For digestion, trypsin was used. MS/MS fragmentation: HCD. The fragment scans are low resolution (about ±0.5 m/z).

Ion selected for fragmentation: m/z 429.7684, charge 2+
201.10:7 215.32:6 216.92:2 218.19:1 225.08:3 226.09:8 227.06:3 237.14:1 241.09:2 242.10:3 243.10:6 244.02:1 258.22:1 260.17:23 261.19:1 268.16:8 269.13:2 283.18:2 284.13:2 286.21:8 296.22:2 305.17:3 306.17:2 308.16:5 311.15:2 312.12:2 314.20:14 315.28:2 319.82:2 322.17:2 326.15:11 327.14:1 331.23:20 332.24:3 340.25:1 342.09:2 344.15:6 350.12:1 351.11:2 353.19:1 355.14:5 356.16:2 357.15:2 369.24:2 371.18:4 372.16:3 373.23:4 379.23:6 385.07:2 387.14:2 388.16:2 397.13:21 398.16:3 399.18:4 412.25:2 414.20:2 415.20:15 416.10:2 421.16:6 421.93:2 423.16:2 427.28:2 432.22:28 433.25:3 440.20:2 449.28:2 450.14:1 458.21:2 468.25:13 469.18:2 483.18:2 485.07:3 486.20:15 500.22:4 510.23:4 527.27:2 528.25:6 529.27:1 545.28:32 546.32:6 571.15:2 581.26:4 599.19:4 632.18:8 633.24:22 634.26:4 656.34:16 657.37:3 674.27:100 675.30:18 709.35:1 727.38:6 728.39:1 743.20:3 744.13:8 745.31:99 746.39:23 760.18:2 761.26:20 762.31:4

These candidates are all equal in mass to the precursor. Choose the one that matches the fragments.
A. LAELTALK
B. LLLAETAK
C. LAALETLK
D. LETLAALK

Candidate A.

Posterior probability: 99%
Explained peaks:
242.10,y2-H2O
243.10,y2-NH3
260.17,y2
286.21,a3
296.22,b3-H2O
314.20,b3
331.23,y3
415.20,y4-NH3
416.10,y4-NH3 M+1
427.28,b4
432.22,y4
433.25,y4 M+1
510.23,b5-H2O
527.27,y5-H2O
545.28,y5
546.32,y5 M+1
581.26,b6-H2O
599.19,b6
656.34,y6-H2O
674.27,y6
675.30,y6 M+1
727.38,y7-H2O
745.31,y7
746.39,y7 M+1